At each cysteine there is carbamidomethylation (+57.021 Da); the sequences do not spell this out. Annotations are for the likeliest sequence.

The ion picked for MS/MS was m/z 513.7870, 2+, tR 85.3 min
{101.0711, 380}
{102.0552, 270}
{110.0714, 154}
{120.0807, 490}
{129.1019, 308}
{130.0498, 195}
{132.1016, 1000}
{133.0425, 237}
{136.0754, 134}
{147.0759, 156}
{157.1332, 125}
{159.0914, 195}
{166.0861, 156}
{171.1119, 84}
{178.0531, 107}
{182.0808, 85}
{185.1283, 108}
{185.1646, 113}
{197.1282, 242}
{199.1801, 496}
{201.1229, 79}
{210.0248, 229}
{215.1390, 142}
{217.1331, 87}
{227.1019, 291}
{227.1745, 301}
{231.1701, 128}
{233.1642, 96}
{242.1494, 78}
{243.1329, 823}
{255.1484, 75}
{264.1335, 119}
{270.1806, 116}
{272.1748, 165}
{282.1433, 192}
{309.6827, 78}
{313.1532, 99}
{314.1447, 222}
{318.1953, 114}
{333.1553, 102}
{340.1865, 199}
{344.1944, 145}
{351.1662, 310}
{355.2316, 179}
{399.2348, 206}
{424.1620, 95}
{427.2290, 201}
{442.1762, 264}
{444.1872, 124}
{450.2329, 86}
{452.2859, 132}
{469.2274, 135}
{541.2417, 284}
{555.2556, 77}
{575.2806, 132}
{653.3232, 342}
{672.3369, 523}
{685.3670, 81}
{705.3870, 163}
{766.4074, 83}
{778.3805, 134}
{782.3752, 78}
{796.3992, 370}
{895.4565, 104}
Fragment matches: y1 at 132.1016 | y6 at 672.3369 | a2 at 199.1801 | imm(Q) at 101.0711 | b7 at 796.3992 | b2 at 227.1745 | int PPSCV at 541.2417 | int PPSC at 442.1762 | imm(C(cam)) at 133.0425 | int PPS at 282.1433 | b3 at 355.2316 | b7-H2O at 778.3805 | b4 at 452.2859 | y5 at 575.2806 | y2 at 231.1701 | int PSCV at 444.1872 | int PPS-H2O at 264.1335 | b8 at 895.4565 | y7-H2O at 782.3752
Putative peptide: IIQPPSCVL - 0.99
Calculated monoisotopic mass: 1025.5580 Da; Error: +1.5 ppm; Backbone bonds with an ion: 5 of 8; Protein match: Heterogeneous nuclear ribonucleoprotein L-like (HNRNPLL, Q8WVV9); Protein's organism: Homo sapiens; Residues whose order the peaks leave open: P5-C7

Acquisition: Organism of origin: Homo sapiens. Experimental condition: material: prefrontal cortex, sarkosyl-insoluble filament extract; clinical group: FTLD-TDP type C; extract: sarkosyl-insoluble, chymotrypsin digest; fraction: 1. Proteolysis was carried out with chymotrypsin. The fragmentation method was HCD, and the measurements were made on Q Exactive Plus.